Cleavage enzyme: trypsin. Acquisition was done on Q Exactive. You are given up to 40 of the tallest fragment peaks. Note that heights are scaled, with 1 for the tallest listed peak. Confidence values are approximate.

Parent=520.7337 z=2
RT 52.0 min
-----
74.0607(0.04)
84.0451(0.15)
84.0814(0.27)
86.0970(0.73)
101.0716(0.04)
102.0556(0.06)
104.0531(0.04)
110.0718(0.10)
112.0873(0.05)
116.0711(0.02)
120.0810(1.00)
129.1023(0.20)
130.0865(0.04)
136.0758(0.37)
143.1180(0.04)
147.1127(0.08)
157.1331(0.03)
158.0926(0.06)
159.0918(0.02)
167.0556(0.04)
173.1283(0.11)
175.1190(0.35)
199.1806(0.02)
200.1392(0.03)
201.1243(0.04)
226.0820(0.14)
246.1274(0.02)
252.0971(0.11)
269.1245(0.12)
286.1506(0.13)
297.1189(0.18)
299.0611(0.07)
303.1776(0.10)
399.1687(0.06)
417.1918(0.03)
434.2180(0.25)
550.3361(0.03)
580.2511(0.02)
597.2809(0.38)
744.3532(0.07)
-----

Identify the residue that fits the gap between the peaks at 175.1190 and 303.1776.
The gap amounts to 128.0586; the matching residue is glutamine (Q) at residue mass 128.0586.

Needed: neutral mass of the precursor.
First m/z − 1.00728, then × 2: 1039.453 Da.

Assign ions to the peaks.
a_1	84.0451
imm Q	101.0716
imm M	104.0531
imm R-NH3	112.0873
imm F	120.0810
imm Y	136.0758
y_1-NH3	158.0926
y_1	175.1190
b_2	226.0820
a_3	269.1245
y_2-NH3	286.1506
b_3	297.1189
y_2	303.1776
y_3-NH3	417.1918
y_3	434.2180
y_4-NH3	580.2511
y_4	597.2809
y_5	744.3532

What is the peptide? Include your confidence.
[Gln->pyro-Glu]-QNAFYMQR, 99%

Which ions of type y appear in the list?
y1, y2, y3, y4 and y5.

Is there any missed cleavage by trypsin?
It has none.

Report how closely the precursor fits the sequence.
The theoretical m/z is 520.7346, which gives an error of -1.6 ppm.